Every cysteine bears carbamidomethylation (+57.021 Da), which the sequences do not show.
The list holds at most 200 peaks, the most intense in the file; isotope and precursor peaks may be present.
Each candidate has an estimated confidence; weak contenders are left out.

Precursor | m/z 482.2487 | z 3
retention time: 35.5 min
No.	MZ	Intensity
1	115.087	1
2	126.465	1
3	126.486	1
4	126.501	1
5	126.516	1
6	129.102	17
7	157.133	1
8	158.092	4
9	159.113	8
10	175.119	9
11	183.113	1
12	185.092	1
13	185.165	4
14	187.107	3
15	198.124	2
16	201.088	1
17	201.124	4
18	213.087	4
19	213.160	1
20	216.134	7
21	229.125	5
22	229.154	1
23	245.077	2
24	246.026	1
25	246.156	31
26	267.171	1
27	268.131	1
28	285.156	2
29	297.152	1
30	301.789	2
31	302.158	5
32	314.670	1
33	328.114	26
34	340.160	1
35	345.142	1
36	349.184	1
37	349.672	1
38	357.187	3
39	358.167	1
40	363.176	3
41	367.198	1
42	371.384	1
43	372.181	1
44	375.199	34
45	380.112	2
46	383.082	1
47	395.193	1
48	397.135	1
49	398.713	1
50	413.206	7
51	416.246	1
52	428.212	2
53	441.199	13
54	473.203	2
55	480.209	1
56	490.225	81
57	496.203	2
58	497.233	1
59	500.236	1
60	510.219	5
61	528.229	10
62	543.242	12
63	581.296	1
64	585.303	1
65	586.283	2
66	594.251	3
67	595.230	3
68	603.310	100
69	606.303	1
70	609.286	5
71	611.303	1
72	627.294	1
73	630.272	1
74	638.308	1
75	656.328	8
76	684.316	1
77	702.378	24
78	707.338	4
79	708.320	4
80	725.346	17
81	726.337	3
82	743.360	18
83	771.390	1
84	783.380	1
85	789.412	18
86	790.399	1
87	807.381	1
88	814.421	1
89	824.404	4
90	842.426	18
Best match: SKPDDLSVLDEAR (95%)
Modified residues: none; Calculated monoisotopic mass: 1443.7205 Da; Error: +2.6 ppm; Intensity explained: 85%; Backbone bonds with an ion: 10 of 12; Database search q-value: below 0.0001; Protein: Casein kinase II subunit beta (SMACR_00700, A0A8S8ZY03); Protein positions: 271-283; Protein's organism: Sordaria macrospora; Order not fixed by the main ion series: S1-K2, P3-D4
Identified fragments: [(175.119, "y1"), (246.156, "y2"), (375.199, "y3"), (490.225, "y4"), (603.310, "y5"), (302.158, "y5++"), (702.378, "y6"), (789.412, "y7"), (216.134, "b2"), (428.212, "b4"), (543.242, "b5"), (656.328, "b6"), (743.360, "b7"), (372.181, "b7++"), (842.426, "b8"), (158.092, "y1-NH3"), (357.187, "y3-H2O"), (473.203, "y4-NH3"), (585.303, "y5-H2O"), (586.283, "y5-NH3"), (606.303, "y11-H2O++"), (198.124, "b2-H2O"), (638.308, "b6-H2O"), (725.346, "b7-H2O"), (726.337, "b7-NH3"), (363.176, "b7-H2O++"), (413.206, "b8-NH3++"), (627.294, "b12-NH3++"), (159.113, "int. SV-CO"), (183.113, "int. LS-H2O"), (185.092, "int. PD-CO"), (185.165, "int. VL-CO"), (187.107, "int. SV"), (201.088, "int. EA"), (201.124, "int. LS"), (213.087, "int. PD"), (213.160, "int. VL"), (245.077, "int. DE"), (328.114, "int. PDD"), (441.199, "int. PDDL"), (528.229, "int. PDDLS")]

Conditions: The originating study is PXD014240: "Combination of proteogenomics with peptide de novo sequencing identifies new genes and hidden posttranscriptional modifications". Organism of origin: Sordaria macrospora. The sample: strain: R19027 (wild type); genotype: wild type; genome: PRJNA391581; material: mycelium; time: 7 days; medium: BMM liquid medium; method: trypsin digestion, pH 8. Proteins were subjected to digestion with trypsin.